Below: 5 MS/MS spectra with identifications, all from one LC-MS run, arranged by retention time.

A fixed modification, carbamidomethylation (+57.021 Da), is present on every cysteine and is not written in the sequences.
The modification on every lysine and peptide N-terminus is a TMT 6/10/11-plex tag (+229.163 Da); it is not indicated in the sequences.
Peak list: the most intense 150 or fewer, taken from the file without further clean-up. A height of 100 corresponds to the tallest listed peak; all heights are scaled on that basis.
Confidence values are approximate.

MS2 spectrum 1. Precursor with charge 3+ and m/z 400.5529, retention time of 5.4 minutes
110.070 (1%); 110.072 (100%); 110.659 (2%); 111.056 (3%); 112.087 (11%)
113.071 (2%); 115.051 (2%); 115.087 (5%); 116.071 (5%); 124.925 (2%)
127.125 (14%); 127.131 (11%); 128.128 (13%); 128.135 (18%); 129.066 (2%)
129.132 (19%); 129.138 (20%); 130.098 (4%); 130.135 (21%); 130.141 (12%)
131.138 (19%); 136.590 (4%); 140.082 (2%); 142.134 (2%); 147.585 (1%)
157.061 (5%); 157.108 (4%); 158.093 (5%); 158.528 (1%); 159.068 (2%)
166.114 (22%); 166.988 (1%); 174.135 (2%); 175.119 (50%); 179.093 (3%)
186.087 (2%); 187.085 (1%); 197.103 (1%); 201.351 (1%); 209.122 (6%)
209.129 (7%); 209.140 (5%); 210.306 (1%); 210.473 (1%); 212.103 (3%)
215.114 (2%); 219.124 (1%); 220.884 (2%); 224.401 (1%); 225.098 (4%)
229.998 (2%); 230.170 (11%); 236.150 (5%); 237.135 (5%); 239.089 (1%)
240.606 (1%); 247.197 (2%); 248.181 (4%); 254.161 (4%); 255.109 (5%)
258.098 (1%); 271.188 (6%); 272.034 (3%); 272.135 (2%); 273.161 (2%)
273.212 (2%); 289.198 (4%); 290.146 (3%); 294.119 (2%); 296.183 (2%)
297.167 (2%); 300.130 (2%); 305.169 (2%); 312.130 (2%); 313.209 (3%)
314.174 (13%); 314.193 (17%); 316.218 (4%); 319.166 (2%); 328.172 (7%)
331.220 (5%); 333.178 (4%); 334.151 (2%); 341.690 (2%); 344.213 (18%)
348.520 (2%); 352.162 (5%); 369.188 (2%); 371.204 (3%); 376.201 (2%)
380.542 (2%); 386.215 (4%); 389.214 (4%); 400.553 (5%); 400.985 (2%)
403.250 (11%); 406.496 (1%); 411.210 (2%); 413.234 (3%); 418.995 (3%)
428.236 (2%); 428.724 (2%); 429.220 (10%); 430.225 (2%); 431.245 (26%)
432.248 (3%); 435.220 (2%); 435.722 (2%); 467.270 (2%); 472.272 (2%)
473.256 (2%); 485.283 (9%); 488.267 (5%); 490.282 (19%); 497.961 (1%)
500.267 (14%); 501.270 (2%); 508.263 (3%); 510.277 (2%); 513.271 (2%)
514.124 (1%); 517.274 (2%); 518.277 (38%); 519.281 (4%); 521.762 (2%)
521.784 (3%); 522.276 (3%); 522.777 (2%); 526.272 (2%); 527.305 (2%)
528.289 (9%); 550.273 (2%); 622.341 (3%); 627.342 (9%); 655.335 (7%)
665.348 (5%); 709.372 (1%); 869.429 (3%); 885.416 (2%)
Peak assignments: {"175.119": "y1", "331.220": "y2", "166.114": "y2++", "273.161": "y4++", "341.690": "y5++", "428.724": "y7++", "344.213": "b1", "431.245": "b2", "518.277": "b3", "655.335": "b4", "328.172": "b4++", "869.429": "b6", "435.220": "b6++", "513.271": "b7++", "157.108": "y1-H2O", "158.093": "y1-NH3", "313.209": "y2-H2O", "314.193": "y2-NH3", "428.236": "y3-H2O", "429.220": "y3-NH3", "215.114": "y3-NH3++", "527.305": "y4-H2O", "528.289": "y4-NH3", "665.348": "y5-NH3", "333.178": "y5-NH3++", "376.201": "y6-H2O++", "413.234": "b2-H2O", "500.267": "b3-H2O", "319.166": "b4-H2O++", "316.218": "a1", "403.250": "a2", "490.282": "a3", "627.342": "a4", "400.553": "precursor+++", "197.103": "int. SH-CO", "209.140": "int. HV-CO", "225.098": "int. SH", "237.135": "int. HV", "272.135": "int. DR", "294.119": "int. SSH-H2O", "312.130": "int. SSH", "352.162": "int. HVD", "371.204": "int. VDR", "508.263": "int. HVDR", "110.072": "H immonium", "112.087": "R-NH3 immonium", "230.170": "whole tag", "127.125": "reporter ion", "127.131": "reporter ion", "128.128": "reporter ion", "128.135": "reporter ion", "129.132": "reporter ion", "129.138": "reporter ion", "130.135": "reporter ion", "130.141": "reporter ion", "131.138": "reporter ion", "430.225": "y3-NH3 13C", "432.248": "b2 13C", "435.722": "b6++ 13C", "501.270": "b3-H2O 13C", "519.281": "b3 13C"}
Peptide: NSSHVDRR [99%]
Chemical formula: C45[13C]4H83N18[15N]O16; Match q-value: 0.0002

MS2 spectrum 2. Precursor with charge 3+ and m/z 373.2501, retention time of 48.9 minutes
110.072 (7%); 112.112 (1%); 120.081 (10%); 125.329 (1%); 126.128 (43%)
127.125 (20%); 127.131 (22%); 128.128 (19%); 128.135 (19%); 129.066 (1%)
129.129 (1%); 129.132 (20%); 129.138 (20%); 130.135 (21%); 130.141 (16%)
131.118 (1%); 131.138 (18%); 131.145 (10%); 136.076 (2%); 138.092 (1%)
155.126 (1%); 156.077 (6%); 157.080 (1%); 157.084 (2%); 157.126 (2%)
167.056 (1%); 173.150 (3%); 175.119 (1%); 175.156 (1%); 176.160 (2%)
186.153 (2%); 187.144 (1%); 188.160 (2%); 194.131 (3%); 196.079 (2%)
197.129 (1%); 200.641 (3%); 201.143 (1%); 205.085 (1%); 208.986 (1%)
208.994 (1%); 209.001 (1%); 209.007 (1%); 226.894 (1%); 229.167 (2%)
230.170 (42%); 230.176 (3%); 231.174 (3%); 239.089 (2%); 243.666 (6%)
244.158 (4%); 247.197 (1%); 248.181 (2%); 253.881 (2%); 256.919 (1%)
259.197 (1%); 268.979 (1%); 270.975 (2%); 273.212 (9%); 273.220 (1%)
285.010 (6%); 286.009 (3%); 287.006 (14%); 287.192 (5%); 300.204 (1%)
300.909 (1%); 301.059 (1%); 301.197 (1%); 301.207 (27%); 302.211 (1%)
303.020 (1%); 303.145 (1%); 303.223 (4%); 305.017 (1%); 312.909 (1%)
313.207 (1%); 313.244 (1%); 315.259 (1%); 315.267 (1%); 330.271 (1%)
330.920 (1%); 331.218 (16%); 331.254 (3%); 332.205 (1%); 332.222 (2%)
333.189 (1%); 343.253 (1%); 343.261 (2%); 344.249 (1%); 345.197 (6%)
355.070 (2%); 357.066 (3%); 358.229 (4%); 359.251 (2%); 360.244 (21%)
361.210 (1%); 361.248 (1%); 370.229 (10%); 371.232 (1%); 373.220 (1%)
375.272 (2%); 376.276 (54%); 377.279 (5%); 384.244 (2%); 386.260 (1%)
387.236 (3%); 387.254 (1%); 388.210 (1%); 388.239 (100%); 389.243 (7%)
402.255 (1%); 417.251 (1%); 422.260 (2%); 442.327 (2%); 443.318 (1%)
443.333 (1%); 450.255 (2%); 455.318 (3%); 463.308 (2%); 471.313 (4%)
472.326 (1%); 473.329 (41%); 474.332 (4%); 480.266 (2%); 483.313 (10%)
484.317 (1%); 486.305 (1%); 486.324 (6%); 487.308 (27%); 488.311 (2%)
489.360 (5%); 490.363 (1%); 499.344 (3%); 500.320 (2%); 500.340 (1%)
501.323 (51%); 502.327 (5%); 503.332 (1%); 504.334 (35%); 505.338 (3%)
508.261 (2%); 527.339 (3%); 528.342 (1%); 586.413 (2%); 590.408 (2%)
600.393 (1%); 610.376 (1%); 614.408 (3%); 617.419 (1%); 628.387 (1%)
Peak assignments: {"376.276": "y1", "504.334": "y3", "617.419": "y4", "301.207": "b1", "388.239": "b2", "501.323": "b3", "614.408": "b4", "359.251": "y1-NH3", "486.324": "y3-H2O", "487.308": "y3-NH3", "244.158": "y3-NH3++", "600.393": "y4-NH3", "370.229": "b2-H2O", "483.313": "b3-H2O", "273.212": "a1", "360.244": "a2", "473.329": "a3", "586.413": "a4", "129.066": "int. AG", "230.170": "whole tag", "126.128": "reporter ion", "127.125": "reporter ion", "127.131": "reporter ion", "128.128": "reporter ion", "128.135": "reporter ion", "129.129": "reporter ion", "129.132": "reporter ion", "129.138": "reporter ion", "130.135": "reporter ion", "130.141": "reporter ion", "131.138": "reporter ion", "131.145": "reporter ion", "231.174": "whole tag 13C", "302.211": "b1 13C", "361.248": "a2 13C", "371.232": "b2-H2O 13C", "377.279": "y1 13C", "389.243": "b2 13C", "474.332": "a3 13C", "484.317": "b3-H2O 13C", "488.311": "y3-NH3 13C", "502.327": "b3 13C", "503.332": "b3 13C2", "505.338": "y3 13C"}
Peptide: ASLLAGK [90%]
Chemical formula: C45[13C]8H94N10[15N]2O13; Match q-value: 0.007

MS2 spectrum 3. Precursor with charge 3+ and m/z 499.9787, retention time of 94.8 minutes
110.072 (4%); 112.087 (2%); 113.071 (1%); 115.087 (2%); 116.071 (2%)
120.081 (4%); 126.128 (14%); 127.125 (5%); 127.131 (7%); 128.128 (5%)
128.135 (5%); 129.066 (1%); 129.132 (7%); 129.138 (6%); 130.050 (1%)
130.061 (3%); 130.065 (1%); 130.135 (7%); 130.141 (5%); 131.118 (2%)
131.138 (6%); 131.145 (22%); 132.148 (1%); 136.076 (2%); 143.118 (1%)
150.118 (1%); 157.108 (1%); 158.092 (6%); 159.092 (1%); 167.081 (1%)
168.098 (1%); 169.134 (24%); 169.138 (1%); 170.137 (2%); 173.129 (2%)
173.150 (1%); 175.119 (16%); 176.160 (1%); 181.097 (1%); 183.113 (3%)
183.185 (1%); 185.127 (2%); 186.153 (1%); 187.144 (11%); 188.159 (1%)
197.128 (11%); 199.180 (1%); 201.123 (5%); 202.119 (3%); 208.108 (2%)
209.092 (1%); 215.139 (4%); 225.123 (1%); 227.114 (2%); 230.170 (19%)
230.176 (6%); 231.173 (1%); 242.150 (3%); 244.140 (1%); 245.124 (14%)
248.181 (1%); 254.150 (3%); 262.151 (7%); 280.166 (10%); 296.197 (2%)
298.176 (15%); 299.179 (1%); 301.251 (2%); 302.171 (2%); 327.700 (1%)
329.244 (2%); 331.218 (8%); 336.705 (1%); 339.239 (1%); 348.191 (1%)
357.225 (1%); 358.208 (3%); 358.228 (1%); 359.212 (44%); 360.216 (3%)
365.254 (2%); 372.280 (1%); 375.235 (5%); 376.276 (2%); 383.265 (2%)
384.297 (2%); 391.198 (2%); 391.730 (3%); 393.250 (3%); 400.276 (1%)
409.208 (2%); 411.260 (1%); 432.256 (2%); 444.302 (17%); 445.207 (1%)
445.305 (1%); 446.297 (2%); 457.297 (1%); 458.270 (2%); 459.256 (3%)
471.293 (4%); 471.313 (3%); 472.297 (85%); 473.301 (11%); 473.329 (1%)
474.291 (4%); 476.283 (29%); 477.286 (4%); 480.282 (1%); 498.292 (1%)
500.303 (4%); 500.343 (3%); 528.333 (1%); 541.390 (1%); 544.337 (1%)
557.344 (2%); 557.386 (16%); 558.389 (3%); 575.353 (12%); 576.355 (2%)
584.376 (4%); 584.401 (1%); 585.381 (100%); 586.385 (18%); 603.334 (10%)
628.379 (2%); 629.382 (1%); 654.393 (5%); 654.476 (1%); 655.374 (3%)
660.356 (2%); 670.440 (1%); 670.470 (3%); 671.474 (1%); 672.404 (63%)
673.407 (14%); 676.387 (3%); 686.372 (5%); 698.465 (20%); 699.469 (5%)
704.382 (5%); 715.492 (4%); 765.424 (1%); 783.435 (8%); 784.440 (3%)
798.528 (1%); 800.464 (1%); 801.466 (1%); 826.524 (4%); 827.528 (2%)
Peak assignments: {"175.119": "y1", "262.151": "y2", "375.235": "y3", "476.283": "y4", "575.353": "y5", "672.404": "y6", "336.705": "y6++", "800.464": "y7", "359.212": "b1", "472.297": "b2", "585.381": "b3", "698.465": "b4", "826.524": "b5", "157.108": "y1-H2O", "158.092": "y1-NH3", "244.140": "y2-H2O", "245.124": "y2-NH3", "357.225": "y3-H2O", "358.208": "y3-NH3", "458.270": "y4-H2O", "459.256": "y4-NH3", "557.344": "y5-H2O", "654.393": "y6-H2O", "655.374": "y6-NH3", "327.700": "y6-H2O++", "783.435": "y7-NH3", "391.730": "y7-H2O++", "331.218": "a1", "444.302": "a2", "557.386": "a3", "670.470": "a4", "798.528": "a5", "169.134": "int. PV-CO", "173.129": "int. VT-CO", "183.113": "int. VT-H2O", "187.144": "int. TI-CO", "197.128": "int. PV", "201.123": "int. VT", "215.139": "int. TI", "242.150": "int. LQ", "280.166": "int. PVT-H2O", "298.176": "int. PVT", "302.171": "int. TIS", "411.260": "int. PVTI", "498.292": "int. PVTIS", "112.087": "R-NH3 immonium", "230.170": "whole tag", "126.128": "reporter ion", "127.125": "reporter ion", "127.131": "reporter ion", "128.128": "reporter ion", "128.135": "reporter ion", "129.132": "reporter ion", "129.138": "reporter ion", "130.135": "reporter ion", "130.141": "reporter ion", "131.138": "reporter ion", "131.145": "reporter ion", "132.148": "reporter ion 13C", "170.137": "int. PV-CO 13C", "231.173": "whole tag 13C", "299.179": "int. PVT 13C", "360.216": "b1 13C", "445.305": "a2 13C", "473.301": "b2 13C", "477.286": "y4 13C", "558.389": "a3 13C", "576.355": "y5 13C", "586.385": "b3 13C", "671.474": "a4 13C", "673.407": "y6 13C", "699.469": "b4 13C", "784.440": "y7-NH3 13C", "801.466": "y7 13C", "827.528": "b5 13C"}
Peptide: ELLLQPVTISR [99%]
Chemical formula: C65[13C]4H121N16[15N]O19; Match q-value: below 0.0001

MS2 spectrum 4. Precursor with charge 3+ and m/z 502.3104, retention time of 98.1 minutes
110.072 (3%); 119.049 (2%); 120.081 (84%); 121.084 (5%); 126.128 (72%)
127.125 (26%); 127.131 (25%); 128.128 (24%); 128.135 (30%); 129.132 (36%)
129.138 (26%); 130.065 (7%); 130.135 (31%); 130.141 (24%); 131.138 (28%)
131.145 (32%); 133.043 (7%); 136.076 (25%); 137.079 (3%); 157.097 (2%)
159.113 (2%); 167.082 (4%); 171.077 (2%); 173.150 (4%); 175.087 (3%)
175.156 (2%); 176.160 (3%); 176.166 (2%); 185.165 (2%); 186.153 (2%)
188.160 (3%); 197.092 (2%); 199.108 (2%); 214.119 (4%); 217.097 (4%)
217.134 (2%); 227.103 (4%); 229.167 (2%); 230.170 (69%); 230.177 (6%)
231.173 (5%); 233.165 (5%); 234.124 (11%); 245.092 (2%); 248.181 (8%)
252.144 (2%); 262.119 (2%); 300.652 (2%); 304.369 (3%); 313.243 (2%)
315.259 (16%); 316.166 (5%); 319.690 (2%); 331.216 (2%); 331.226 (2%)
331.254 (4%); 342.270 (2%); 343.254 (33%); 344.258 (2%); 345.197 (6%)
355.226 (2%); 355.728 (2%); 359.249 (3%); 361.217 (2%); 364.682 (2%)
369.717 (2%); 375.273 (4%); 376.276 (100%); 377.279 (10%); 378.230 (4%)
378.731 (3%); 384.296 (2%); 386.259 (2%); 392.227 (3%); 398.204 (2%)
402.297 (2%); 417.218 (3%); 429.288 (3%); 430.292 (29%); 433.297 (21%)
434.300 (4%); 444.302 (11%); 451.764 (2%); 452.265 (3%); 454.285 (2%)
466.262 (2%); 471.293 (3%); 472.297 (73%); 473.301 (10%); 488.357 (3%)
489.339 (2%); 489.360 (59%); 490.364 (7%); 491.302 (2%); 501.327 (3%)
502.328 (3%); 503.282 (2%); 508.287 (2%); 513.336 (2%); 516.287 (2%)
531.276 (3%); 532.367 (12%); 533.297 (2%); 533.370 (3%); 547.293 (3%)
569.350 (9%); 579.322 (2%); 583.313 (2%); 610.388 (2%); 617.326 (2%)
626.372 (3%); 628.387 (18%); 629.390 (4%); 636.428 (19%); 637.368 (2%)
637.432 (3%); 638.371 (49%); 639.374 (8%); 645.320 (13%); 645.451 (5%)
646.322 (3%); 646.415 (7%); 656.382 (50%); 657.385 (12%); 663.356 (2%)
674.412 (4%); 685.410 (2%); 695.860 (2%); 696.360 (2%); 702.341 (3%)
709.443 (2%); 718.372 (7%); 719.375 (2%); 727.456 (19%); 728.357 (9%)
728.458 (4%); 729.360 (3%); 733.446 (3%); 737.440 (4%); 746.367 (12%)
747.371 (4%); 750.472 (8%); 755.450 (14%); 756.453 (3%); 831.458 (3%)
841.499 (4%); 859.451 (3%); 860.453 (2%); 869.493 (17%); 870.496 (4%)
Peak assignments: {"376.276": "y1", "489.360": "y2", "636.428": "y3", "750.472": "y4", "343.254": "b1", "472.297": "b2", "569.350": "b3", "656.382": "b4", "755.450": "b5", "869.493": "b6", "359.249": "y1-NH3", "733.446": "y4-NH3", "454.285": "b2-H2O", "638.371": "b4-H2O", "737.440": "b5-H2O", "315.259": "a1", "444.302": "a2", "628.387": "a4", "727.456": "a5", "841.499": "a6", "199.108": "int. EP-CO", "214.119": "int. VN", "227.103": "int. EP", "234.124": "int. NF-CO", "262.119": "int. NF", "398.204": "int. PSVN", "120.081": "F immonium", "230.170": "whole tag", "126.128": "reporter ion", "127.125": "reporter ion", "127.131": "reporter ion", "128.128": "reporter ion", "128.135": "reporter ion", "129.132": "reporter ion", "129.138": "reporter ion", "130.135": "reporter ion", "130.141": "reporter ion", "131.138": "reporter ion", "131.145": "reporter ion", "121.084": "F immonium 13C", "231.173": "whole tag 13C", "344.258": "b1 13C", "377.279": "y1 13C", "473.301": "b2 13C", "490.364": "y2 13C", "629.390": "a4 13C", "637.432": "y3 13C", "639.374": "b4-H2O 13C", "657.385": "b4 13C", "728.458": "a5 13C", "756.453": "b5 13C", "870.496": "b6 13C"}
Peptide: IEPSVNFLK [99%]
Chemical formula: C65[13C]8H119N13[15N]2O18; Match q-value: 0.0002

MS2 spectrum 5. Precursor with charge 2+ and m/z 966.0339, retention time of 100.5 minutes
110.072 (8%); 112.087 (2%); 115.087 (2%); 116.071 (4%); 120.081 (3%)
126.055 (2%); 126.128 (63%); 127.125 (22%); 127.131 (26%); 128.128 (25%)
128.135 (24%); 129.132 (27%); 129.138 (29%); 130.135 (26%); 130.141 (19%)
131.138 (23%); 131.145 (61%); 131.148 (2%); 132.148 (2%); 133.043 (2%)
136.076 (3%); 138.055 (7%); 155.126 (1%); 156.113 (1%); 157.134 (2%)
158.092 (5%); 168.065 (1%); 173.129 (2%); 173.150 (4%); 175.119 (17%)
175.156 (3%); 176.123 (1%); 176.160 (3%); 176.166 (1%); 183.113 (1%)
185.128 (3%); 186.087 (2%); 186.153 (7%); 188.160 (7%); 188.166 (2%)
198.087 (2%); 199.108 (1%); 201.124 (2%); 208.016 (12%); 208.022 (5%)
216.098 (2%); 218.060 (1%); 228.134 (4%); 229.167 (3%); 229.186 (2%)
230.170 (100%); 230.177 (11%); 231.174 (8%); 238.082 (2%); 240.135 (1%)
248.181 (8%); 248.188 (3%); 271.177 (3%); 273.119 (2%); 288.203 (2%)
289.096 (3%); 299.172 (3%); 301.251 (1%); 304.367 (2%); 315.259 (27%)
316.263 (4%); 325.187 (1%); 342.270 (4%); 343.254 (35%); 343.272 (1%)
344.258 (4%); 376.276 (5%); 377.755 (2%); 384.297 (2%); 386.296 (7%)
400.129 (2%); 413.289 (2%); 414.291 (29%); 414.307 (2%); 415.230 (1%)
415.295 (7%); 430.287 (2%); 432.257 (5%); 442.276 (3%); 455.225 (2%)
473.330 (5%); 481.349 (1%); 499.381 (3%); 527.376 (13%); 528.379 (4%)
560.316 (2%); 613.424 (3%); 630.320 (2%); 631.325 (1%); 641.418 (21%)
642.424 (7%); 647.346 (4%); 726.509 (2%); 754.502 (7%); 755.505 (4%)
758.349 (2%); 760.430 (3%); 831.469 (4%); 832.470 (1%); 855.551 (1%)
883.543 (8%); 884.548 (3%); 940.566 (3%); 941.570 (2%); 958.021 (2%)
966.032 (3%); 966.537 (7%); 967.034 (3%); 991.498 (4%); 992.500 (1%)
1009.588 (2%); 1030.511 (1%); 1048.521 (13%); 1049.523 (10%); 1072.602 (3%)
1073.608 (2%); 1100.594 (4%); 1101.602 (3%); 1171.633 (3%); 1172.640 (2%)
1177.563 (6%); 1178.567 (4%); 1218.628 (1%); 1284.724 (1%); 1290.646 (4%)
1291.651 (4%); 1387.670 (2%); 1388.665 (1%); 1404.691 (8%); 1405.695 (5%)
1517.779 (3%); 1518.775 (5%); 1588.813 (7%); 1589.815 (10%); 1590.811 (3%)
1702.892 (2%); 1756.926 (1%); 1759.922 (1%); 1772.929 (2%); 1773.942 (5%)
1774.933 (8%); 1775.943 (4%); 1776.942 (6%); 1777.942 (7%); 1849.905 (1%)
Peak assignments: {"175.119": "y1", "288.203": "y2", "432.257": "y4", "560.316": "y5", "647.346": "y6", "760.430": "y7", "831.469": "y8", "991.498": "y9", "1048.521": "y10", "1177.563": "y11", "1290.646": "y12", "1404.691": "y13", "1517.779": "y14", "1588.813": "y15", "343.254": "b1", "414.291": "b2", "527.376": "b3", "641.418": "b4", "754.502": "b5", "883.543": "b6", "940.566": "b7", "1100.594": "b8", "1171.633": "b9", "1284.724": "b10", "158.092": "y1-NH3", "271.177": "y2-NH3", "415.230": "y4-NH3", "630.320": "y6-NH3", "1030.511": "y10-H2O", "1387.670": "y13-NH3", "315.259": "a1", "386.296": "a2", "499.381": "a3", "613.424": "a4", "726.509": "a5", "855.551": "a6", "1072.602": "a8", "966.032": "precursor++", "157.134": "int. AL-CO", "173.129": "int. LS-CO", "183.113": "int. LS-H2O", "185.128": "int. AL", "186.087": "int. QG", "198.087": "int. SQ-H2O", "201.124": "int. LS", "216.098": "int. SQ", "218.060": "int. GC", "228.134": "int. LN", "273.119": "int. SQG", "289.096": "int. GCA", "299.172": "int. ALN", "112.087": "R-NH3 immonium", "133.043": "C(cam) immonium", "230.170": "whole tag", "126.128": "reporter ion", "127.125": "reporter ion", "127.131": "reporter ion", "128.128": "reporter ion", "128.135": "reporter ion", "129.132": "reporter ion", "129.138": "reporter ion", "130.135": "reporter ion", "130.141": "reporter ion", "131.138": "reporter ion", "131.145": "reporter ion", "131.148": "reporter ion", "132.148": "reporter ion 13C", "176.123": "y1 13C", "231.174": "whole tag 13C", "316.263": "a1 13C", "344.258": "b1 13C", "415.295": "b2 13C", "528.379": "b3 13C", "631.325": "y6-NH3 13C", "642.424": "b4 13C", "755.505": "b5 13C", "832.470": "y8 13C", "884.548": "b6 13C", "941.570": "b7 13C", "992.500": "y9 13C", "1049.523": "y10 13C", "1073.608": "a8 13C", "1101.602": "b8 13C", "1172.640": "b9 13C", "1178.567": "y11 13C", "1291.651": "y12 13C", "1388.665": "y13-NH3 13C", "1405.695": "y13 13C", "1518.775": "y14 13C", "1589.815": "y15 13C", "1590.811": "y15 13C2"}
Peptide: IALNLEGCALSQGSLR [99%]
Chemical formula: C79[13C]4H144N23[15N]O26S; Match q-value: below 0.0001

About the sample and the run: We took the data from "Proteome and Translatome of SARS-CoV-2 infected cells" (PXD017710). The sample was sourced from Homo sapiens. The enzyme used for digestion was trypsin. Tandem mass spectra were obtained on Q Exactive HF by means of HCD fragmentation.